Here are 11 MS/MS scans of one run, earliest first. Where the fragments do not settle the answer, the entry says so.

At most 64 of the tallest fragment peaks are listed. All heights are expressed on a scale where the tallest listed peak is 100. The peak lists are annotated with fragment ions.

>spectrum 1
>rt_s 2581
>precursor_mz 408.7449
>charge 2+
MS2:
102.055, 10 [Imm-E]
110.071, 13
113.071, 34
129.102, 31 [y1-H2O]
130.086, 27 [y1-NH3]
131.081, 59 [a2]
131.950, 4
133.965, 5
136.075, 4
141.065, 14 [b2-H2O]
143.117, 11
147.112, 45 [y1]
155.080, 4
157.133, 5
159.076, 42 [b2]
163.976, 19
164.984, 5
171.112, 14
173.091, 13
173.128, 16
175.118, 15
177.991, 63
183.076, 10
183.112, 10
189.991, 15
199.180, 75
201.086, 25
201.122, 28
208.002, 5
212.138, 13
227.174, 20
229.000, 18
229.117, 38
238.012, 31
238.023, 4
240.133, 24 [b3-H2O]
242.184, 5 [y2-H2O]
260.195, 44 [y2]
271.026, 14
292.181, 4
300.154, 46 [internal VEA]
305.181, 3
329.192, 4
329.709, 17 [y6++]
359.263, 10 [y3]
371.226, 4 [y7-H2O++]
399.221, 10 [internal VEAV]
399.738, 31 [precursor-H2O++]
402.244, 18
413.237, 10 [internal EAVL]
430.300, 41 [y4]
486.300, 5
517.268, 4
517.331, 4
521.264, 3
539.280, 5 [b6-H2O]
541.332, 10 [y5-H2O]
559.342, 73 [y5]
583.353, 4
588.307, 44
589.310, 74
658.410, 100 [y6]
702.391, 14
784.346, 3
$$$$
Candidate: GTVEAVLK, probability 95%

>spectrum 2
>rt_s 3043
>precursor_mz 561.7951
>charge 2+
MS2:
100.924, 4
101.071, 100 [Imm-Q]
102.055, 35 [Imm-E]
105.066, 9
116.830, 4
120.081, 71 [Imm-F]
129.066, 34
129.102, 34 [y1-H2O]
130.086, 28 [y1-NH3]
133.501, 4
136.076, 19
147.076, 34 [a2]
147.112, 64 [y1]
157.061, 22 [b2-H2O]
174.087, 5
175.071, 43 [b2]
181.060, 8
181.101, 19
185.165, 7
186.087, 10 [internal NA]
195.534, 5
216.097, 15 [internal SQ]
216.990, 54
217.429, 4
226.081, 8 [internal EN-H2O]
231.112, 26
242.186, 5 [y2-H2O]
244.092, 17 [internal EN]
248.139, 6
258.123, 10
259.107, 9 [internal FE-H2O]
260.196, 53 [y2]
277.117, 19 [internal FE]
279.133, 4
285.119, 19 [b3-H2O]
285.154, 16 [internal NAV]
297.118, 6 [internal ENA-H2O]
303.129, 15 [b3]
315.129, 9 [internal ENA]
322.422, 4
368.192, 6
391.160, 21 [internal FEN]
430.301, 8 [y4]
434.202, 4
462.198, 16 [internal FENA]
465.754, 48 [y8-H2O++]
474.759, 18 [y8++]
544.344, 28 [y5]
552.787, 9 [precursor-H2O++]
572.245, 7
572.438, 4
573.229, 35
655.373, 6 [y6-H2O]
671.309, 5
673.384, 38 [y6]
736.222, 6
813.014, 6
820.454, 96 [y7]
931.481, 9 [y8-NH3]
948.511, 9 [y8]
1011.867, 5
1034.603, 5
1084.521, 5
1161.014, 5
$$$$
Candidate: SSQFENAVLK, probability 98%

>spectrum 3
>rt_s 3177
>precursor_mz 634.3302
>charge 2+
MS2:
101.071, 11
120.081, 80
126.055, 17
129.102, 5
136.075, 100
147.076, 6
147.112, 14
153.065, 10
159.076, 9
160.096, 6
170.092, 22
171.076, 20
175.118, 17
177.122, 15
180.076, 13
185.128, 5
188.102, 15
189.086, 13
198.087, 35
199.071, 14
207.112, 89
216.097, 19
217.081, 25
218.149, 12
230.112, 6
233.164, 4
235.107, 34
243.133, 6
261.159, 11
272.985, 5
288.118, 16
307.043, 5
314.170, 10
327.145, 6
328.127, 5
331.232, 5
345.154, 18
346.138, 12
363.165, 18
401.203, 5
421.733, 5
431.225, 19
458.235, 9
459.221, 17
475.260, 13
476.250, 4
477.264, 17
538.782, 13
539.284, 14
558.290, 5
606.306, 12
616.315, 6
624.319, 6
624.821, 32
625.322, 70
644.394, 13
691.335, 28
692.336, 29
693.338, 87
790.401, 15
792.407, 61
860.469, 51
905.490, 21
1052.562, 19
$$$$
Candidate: no confident match

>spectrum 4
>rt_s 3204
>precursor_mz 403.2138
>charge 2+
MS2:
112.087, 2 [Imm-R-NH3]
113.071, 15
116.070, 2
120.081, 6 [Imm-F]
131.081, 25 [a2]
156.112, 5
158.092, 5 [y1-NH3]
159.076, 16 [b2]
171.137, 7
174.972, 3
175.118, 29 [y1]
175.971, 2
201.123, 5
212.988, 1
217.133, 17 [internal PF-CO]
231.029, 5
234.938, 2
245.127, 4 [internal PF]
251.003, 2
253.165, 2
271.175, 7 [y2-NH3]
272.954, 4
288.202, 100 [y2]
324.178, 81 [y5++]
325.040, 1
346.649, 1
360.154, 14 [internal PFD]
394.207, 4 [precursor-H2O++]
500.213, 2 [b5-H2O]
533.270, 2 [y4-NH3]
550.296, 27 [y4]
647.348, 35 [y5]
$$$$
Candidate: GTPFDIR, probability 55%

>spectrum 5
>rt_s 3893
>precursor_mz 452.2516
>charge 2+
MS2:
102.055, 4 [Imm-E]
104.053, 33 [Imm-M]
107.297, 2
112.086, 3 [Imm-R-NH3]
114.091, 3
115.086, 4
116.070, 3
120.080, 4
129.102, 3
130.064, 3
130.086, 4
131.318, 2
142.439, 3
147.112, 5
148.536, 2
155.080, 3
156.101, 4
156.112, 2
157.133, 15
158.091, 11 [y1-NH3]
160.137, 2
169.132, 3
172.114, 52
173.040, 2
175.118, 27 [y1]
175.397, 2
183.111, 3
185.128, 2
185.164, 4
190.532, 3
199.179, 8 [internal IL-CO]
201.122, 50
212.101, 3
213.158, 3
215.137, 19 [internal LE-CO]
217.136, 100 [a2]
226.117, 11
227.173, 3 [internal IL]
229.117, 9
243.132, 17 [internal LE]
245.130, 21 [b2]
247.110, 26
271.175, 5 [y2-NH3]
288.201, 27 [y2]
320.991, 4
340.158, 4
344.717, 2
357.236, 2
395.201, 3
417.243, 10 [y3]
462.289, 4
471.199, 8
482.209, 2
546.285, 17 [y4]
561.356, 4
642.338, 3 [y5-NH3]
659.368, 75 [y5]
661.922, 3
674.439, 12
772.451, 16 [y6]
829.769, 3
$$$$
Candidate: MILEELR, probability 98%

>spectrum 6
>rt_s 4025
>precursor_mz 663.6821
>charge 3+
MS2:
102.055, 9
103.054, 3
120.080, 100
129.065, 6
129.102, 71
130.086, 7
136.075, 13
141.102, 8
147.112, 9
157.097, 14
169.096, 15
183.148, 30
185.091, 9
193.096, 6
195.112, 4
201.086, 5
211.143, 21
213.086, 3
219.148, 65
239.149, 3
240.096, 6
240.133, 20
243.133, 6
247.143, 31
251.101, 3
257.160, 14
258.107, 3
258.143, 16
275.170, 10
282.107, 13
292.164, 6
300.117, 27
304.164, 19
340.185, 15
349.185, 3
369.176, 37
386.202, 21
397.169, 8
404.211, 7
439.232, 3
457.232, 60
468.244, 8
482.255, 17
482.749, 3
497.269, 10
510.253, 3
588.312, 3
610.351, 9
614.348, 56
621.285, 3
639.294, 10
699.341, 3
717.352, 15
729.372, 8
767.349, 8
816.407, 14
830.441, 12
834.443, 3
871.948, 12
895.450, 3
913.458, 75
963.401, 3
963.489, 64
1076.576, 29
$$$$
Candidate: unassigned

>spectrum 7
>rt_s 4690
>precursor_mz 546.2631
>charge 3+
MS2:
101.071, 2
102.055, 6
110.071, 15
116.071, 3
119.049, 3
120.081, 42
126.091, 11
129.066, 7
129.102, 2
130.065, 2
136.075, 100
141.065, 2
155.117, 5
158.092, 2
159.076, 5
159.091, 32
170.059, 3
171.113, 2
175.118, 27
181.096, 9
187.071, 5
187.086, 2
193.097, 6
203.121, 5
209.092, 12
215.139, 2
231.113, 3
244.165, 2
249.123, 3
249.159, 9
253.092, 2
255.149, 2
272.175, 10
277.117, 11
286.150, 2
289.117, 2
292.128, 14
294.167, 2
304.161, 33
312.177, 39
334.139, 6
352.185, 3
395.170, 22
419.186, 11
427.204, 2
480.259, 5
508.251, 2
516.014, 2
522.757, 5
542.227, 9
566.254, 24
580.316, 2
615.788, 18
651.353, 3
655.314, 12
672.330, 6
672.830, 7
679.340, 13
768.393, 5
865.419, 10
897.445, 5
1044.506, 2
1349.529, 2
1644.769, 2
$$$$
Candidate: no peptide assigned

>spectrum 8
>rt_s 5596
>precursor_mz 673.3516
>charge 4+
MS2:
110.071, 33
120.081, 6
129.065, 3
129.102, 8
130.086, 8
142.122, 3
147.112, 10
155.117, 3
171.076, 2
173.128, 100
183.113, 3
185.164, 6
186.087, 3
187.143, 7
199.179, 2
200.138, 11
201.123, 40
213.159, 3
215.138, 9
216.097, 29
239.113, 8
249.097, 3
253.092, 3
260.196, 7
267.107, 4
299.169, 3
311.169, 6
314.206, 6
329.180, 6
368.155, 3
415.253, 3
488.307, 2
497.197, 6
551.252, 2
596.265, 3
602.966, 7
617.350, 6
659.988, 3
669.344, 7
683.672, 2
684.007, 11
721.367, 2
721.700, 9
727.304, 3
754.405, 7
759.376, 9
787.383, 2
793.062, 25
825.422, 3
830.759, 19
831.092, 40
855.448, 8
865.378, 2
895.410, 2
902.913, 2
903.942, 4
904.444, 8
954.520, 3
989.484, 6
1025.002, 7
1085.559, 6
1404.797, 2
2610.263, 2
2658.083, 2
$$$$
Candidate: unidentified

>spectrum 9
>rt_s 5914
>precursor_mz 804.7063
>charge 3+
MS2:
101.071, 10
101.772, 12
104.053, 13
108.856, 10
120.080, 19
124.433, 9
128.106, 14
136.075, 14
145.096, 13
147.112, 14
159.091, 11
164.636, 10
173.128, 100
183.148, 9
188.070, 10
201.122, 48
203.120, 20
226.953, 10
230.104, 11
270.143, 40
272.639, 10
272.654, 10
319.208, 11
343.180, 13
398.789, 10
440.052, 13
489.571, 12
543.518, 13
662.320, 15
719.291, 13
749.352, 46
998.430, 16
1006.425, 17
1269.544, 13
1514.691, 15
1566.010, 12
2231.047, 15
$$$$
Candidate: no reliable match

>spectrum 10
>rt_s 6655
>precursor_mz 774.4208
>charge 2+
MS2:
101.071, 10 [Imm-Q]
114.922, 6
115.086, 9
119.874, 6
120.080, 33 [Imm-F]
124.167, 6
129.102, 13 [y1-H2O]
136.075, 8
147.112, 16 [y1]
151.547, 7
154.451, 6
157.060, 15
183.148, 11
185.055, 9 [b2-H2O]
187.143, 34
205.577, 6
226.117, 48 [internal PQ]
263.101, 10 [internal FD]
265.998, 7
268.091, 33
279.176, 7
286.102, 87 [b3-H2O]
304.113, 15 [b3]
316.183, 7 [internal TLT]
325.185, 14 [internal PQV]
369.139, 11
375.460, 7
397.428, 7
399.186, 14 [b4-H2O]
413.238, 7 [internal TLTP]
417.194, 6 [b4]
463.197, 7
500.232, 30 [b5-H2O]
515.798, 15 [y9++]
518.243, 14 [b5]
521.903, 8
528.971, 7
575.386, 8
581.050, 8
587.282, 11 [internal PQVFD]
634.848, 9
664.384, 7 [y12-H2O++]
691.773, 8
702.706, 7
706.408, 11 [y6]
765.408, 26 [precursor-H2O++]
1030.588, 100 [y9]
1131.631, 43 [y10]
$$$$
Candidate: DSTLTPQVFDALLK, probability 90%

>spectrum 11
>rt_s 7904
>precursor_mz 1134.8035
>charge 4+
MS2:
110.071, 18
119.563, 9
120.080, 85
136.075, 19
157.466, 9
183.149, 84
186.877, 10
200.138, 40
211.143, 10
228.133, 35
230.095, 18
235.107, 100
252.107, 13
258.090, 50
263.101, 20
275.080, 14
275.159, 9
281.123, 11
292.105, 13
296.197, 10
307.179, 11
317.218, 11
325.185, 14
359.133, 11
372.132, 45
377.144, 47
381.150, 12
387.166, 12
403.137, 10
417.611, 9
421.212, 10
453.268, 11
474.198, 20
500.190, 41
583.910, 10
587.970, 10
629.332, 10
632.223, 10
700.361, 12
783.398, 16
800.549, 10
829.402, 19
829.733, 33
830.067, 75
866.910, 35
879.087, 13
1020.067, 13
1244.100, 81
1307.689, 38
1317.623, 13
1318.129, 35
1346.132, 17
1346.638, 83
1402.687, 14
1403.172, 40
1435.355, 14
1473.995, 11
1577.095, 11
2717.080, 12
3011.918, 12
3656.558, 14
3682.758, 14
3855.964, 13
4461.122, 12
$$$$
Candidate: no reliable match

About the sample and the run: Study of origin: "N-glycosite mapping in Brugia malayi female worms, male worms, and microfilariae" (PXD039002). Sample organism: Brugia malayi. Sample conditions: material: whole worms; time: adult female; treatment: PNGase F deglycosylation in 18O water; extract: total tryptic peptides (no enrichment). Enzymatic digestion was performed using trypsin. Acquisition: HCD on Q Exactive.